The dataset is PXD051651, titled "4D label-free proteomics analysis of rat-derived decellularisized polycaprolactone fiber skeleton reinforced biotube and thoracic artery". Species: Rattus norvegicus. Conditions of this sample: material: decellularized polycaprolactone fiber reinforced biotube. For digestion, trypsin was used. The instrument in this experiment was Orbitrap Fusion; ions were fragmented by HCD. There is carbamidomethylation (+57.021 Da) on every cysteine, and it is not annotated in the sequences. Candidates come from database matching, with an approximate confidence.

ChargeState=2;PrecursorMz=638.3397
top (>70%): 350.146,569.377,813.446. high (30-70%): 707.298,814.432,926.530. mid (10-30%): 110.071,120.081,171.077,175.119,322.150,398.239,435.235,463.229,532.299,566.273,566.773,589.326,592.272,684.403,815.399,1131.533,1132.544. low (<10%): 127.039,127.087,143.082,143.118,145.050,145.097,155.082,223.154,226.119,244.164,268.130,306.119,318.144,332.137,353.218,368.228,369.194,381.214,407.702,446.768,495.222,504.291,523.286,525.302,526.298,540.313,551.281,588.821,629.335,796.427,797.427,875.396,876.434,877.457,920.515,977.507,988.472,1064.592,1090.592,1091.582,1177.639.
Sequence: [Gln->pyro-Glu]-QTHIEDPALIR
ID confidence: near certain
Modified residues: cyclisation to pyroglutamate on the N-terminus
Calculated mass: 1274.6619 Da
Mass error: +2.3 ppm
Cleavages seen: 8 of 10
Neutral mass: 1274.665 Da
Explained peaks:
y1 +R: 175.119
y5: 569.377
y6 +D: 684.403
y7 +E: 813.446
y8 +I: 926.530
y9^2 +H: 532.299
b3 +[Gln->pyro-Glu]-QTH: 350.146
b4 +I: 463.229
b5 +E: 592.272
b6 +D: 707.298
b8 +PA: 875.396
b9 +L: 988.472
b10^2 +I: 551.281
y7-NH3: 796.427
b3-H2O: 332.137
a3: 322.150
a4: 435.235
precursor-H2O^2: 629.335
HIED internal: 495.222
imm H: 110.071